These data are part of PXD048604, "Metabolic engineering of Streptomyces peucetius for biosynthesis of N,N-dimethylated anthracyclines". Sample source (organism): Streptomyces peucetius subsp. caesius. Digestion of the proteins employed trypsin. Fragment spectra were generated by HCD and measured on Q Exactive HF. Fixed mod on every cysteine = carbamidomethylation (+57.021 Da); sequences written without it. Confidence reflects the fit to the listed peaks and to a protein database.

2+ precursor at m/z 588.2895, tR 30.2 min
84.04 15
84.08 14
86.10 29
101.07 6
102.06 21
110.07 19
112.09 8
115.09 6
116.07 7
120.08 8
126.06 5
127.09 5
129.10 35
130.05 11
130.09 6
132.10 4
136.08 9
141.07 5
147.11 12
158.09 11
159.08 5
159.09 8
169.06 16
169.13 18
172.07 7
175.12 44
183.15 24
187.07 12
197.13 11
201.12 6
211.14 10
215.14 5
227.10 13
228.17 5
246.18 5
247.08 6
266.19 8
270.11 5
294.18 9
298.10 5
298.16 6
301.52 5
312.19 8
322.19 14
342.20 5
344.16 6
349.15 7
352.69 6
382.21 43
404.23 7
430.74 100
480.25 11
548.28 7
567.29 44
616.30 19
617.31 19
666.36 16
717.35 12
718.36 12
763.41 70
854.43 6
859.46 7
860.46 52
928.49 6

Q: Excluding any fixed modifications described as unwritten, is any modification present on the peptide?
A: None to report.

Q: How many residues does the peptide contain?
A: Residues: 11.

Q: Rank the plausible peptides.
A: EGEPPVSGTFR
Assignment confidence: almost certain

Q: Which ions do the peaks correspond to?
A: 175.12 -> y1; 322.19 -> y2; 480.25 -> y4; 567.29 -> y5; 666.36 -> y6; 763.41 -> y7; 382.21 -> y7++; 860.46 -> y8; 430.74 -> y8++; 187.07 -> b2; 158.09 -> y1-NH3; 169.06 -> b2-H2O; 298.10 -> b3-H2O; 102.06 -> a1; 159.08 -> a2; 169.13 -> PV-CO internal; 197.13 -> PV internal; 227.10 -> EP internal; 294.18 -> PPV internal; 84.04 -> Imm-E-H2O; 112.09 -> Imm-R-NH3; 120.08 -> Imm-F